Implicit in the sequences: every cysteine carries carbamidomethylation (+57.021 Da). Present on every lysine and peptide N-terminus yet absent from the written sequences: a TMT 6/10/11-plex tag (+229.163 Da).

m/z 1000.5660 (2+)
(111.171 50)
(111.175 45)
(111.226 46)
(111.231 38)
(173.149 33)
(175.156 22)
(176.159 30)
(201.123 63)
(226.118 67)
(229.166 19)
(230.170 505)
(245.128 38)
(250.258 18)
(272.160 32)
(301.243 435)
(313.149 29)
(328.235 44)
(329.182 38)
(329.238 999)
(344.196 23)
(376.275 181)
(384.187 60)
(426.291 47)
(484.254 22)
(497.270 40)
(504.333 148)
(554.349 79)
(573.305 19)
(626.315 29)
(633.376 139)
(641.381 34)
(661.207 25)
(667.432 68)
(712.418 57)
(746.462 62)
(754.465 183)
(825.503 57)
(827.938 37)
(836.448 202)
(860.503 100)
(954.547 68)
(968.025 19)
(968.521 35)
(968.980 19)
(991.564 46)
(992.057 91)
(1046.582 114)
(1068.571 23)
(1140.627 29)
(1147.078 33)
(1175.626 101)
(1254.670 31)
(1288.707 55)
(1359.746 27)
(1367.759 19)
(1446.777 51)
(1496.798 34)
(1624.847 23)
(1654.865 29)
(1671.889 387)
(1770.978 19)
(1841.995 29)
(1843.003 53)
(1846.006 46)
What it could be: {"VPQSAIEWNIEQK": "99%"}
Cleavages seen: 12 of 12
From protein: CheW-like domain-containing protein (DQK91_12885, A0A6P1ZEH9)
Location: 250-262
Taxon: Oceanidesulfovibrio marinus
Observed mass: 1999.117 Da
Assignments:
(111.171 50) (unassigned)
(111.175 45) (unassigned)
(111.226 46) (unassigned)
(111.231 38) (unassigned)
(173.149 33) (unassigned)
(175.156 22) (unassigned)
(176.159 30) (unassigned)
(201.123 63) (unassigned)
(226.118 67) (PQ internal)
(229.166 19) (unassigned)
(230.170 505) (tag ion)
(245.128 38) (unassigned)
(250.258 18) (unassigned)
(272.160 32) (SAI internal)
(301.243 435) (a1)
(313.149 29) (PQS internal)
(328.235 44) (unassigned)
(329.182 38) (unassigned)
(329.238 999) (b1)
(344.196 23) (unassigned)
(376.275 181) (y1)
(384.187 60) (PQSA internal)
(426.291 47) (b2)
(484.254 22) (unassigned)
(497.270 40) (PQSAI internal)
(504.333 148) (y2)
(554.349 79) (b3)
(573.305 19) (unassigned)
(626.315 29) (PQSAIE internal)
(633.376 139) (y3)
(641.381 34) (b4)
(661.207 25) (unassigned)
(667.432 68) (unassigned)
(712.418 57) (b5)
(746.462 62) (y4)
(754.465 183) (unassigned)
(825.503 57) (b6)
(827.938 37) (y12-NH3^2)
(836.448 202) (y12^2)
(860.503 100) (y5)
(954.547 68) (b7)
(968.025 19) (unassigned)
(968.521 35) (unassigned)
(968.980 19) (unassigned)
(991.564 46) (prec-H2O^2)
(992.057 91) (prec-NH3^2)
(1046.582 114) (y6)
(1068.571 23) (unassigned)
(1140.627 29) (b8)
(1147.078 33) (unassigned)
(1175.626 101) (y7)
(1254.670 31) (b9)
(1288.707 55) (y8)
(1359.746 27) (y9)
(1367.759 19) (b10)
(1446.777 51) (y10)
(1496.798 34) (b11)
(1624.847 23) (b12)
(1654.865 29) (y12-NH3)
(1671.889 387) (y12)
(1770.978 19) (unassigned)
(1841.995 29) (unassigned)
(1843.003 53) (unassigned)
(1846.006 46) (unassigned)

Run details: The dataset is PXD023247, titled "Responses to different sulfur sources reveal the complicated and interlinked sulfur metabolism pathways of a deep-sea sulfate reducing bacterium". Organism(s): Oceanidesulfovibrio marinus. Sample details: run type: fraction series; strain: CS1; material: cells. Enzyme used for proteolysis: trypsin. Peptides were fragmented with HCD and the spectra were recorded on Q Exactive Plus.